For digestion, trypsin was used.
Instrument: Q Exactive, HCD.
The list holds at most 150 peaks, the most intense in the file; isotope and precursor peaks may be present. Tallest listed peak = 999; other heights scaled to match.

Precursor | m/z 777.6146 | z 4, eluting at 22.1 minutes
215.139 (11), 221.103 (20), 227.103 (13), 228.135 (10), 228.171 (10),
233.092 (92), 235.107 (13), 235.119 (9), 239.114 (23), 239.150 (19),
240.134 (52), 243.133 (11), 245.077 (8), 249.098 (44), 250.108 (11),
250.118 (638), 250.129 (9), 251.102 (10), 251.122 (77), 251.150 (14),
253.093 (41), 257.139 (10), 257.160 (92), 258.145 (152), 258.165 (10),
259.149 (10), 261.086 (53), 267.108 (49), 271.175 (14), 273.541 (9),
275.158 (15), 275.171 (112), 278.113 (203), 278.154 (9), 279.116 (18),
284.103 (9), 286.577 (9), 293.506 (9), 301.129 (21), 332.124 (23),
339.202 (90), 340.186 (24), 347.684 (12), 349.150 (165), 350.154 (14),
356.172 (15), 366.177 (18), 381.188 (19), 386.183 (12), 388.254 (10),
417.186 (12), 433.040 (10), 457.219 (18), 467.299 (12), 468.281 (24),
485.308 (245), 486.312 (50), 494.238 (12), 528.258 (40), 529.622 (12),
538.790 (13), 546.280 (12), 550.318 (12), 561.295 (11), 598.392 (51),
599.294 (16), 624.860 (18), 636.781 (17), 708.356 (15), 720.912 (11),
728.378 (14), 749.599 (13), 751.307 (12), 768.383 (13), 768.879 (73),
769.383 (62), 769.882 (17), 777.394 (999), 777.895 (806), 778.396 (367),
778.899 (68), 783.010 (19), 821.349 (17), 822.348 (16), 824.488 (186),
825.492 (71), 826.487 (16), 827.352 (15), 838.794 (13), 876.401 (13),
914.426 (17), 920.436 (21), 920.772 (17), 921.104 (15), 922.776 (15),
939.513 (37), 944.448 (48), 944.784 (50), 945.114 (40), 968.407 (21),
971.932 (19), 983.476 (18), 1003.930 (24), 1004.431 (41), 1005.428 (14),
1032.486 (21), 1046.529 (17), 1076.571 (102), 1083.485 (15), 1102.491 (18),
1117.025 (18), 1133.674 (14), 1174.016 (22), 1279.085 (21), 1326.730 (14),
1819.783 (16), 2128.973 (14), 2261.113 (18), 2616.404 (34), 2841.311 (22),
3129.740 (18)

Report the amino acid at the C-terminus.
Lysine, i.e. K.

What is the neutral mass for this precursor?
Neutral mass: 3106.429 Da; formula: (m/z − 1.00728) × 4.

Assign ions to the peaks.
275.17 y2 | 388.25 y3 | 485.31 y4 | 598.39 y5 | 824.49 y7 | 939.51 y8 | 1076.57 y9 | 538.79 y9(2+) | 728.38 y12(2+) | 983.48 y16(2+) | 920.44 y23(3+) | 278.11 b2 | 349.15 b3 | 876.40 b8 | 257.16 y2-18 | 258.15 y2-17 | 467.30 y4-18 | 468.28 y4-17 | 261.09 b2-17 | 332.12 b3-17 | 250.12 a2 | 215.14 internal-EL-28 | 221.10 internal-TH-18 | 227.10 internal-PE | 235.11 internal-YA | 239.11 internal-TH | 243.13 internal-EL | 249.10 internal-HE-18 | 251.15 internal-HI | 253.09 internal-HD | 267.11 internal-HE | 339.20 internal-PIQ | 340.19 internal-PEL | 356.17 internal-HFA | 366.18 internal-IHD | 381.19 internal-AATH | 386.18 internal-THF | 457.22 internal-ATHF | 251.12 a2+i | 258.17 y2-18+i | 259.15 y2-17+i | 279.12 b2+i | 350.15 b3+i | 486.31 y4+i | 825.49 y7+i | 920.77 y23(3+)+i | 921.10 y23(3+)+2i

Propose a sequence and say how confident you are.
1) NYAATHFAHEEAYM[Oxidation]EHIHDPELPIQK (very high, 99%)

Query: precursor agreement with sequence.
Theory gives m/z 777.6134; the error is then +1.6 ppm.